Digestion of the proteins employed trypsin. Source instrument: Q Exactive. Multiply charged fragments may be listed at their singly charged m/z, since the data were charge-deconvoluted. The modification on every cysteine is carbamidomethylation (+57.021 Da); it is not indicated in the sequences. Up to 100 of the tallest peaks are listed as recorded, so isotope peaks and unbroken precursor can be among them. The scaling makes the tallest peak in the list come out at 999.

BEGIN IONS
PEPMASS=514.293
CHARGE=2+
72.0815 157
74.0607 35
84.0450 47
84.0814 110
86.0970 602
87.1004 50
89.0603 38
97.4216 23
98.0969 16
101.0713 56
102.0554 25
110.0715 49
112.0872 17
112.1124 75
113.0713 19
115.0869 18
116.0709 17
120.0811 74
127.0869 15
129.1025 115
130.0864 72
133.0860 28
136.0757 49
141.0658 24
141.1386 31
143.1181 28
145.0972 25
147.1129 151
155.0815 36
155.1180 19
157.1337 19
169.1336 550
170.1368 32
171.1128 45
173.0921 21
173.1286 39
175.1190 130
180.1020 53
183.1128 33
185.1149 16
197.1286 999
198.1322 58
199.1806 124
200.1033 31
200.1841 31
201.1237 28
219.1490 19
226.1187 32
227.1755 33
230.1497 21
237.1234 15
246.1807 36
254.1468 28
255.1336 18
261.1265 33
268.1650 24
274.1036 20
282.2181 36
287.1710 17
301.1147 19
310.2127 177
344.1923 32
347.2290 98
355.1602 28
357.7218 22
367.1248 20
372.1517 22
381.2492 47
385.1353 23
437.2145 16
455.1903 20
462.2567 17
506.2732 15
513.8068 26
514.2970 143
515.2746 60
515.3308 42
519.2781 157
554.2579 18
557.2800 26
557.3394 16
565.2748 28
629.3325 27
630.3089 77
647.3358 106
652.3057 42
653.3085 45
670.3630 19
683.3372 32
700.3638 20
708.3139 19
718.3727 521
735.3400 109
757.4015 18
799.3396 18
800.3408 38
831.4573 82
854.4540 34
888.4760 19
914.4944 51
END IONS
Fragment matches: 147.1129 y1 | 246.1807 y2 | 347.2290 y3 | 462.2567 y4 | 519.2781 y5 | 647.3358 y6 | 718.3727 y7 | 831.4573 y8 | 888.4760 y9 | 197.1286 b2 | 310.2127 b3 | 381.2492 b4 | 129.1025 y1-H2O | 130.0864 y1-NH3 | 630.3089 y6-NH3 | 700.3638 y7-H2O | 112.1124 a1 | 169.1336 a2 | 282.2181 a3 | 143.1181 internal-GI-CO | 171.1128 internal-GI | 173.1286 internal-TV-CO | 183.1128 internal-TV-H2O | 200.1033 internal-AQ | 201.1237 internal-TV | 274.1036 internal-GDT | 301.1147 internal-QGD | 372.1517 internal-AQGD | 72.0815 V immonium | 74.0607 T immonium | 84.0450 Q-NH3 immonium | 84.0814 K-NH3 immonium | 86.0970 L/I immonium | 101.0713 Q immonium | 87.1004 L/I immonium iso1 | 170.1368 a2 iso1 | 198.1322 b2 iso1
Ranked matches: {"[+26.0157]-LGIAQGDTVK": "80%", "none of these": "20%"}
Observed mass: 1026.571 Da